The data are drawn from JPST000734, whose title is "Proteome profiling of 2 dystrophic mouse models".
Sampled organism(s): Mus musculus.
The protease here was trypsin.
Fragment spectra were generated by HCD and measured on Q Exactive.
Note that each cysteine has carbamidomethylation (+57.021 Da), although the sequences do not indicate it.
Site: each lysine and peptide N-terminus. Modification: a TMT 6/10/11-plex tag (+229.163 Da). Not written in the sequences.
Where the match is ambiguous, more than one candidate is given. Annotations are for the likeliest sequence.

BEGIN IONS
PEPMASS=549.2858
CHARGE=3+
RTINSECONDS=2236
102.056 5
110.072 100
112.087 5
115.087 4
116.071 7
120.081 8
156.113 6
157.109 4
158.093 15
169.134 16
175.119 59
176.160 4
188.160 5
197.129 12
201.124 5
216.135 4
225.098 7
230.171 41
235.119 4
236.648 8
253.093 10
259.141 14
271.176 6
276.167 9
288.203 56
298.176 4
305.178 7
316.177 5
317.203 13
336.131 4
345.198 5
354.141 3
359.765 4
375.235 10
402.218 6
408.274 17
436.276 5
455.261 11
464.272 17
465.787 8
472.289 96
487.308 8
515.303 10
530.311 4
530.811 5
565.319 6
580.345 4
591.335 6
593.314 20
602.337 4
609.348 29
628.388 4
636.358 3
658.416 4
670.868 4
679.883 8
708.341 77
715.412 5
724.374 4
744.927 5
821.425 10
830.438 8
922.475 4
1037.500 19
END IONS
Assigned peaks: 102.056 = Imm-E | 110.072 = Imm-H | 112.087 = Imm-R-NH3 | 120.081 = Imm-F | 157.109 = y1-H2O | 158.093 = y1-NH3 | 169.134 = internal PV-CO | 175.119 = y1 | 197.129 = internal PV | 201.124 = internal VT | 225.098 = internal DH-CO | 230.171 = intact tag | 235.119 = internal HP | 236.648 = y4++ | 253.093 = internal DH | 259.141 = y2-NH3 | 276.167 = y2 | 298.176 = internal PVT | 305.178 = y5++ | 317.203 = b1 | 336.131 = internal TDH-H2O | 354.141 = internal TDH | 375.235 = y3 | 436.276 = a2 | 455.261 = y4-NH3 | 464.272 = b2 | 472.289 = y4 | 565.319 = a3 | 591.335 = y5-H2O | 593.314 = b3 | 609.348 = y5 | 708.341 = b4 | 724.374 = y6 | 821.425 = b5 | 922.475 = b6 | 1037.500 = b7
Putative IDs:
* SFEDLTDHPVTR (0.99)
Calculated monoisotopic mass: 1644.8310 Da
Precursor mass error: +2.7 ppm
Share of listed intensity explained: 76%
Protein: Disintegrin and metalloproteinase domain-containing protein 17 (Adam17, Q9Z0F8)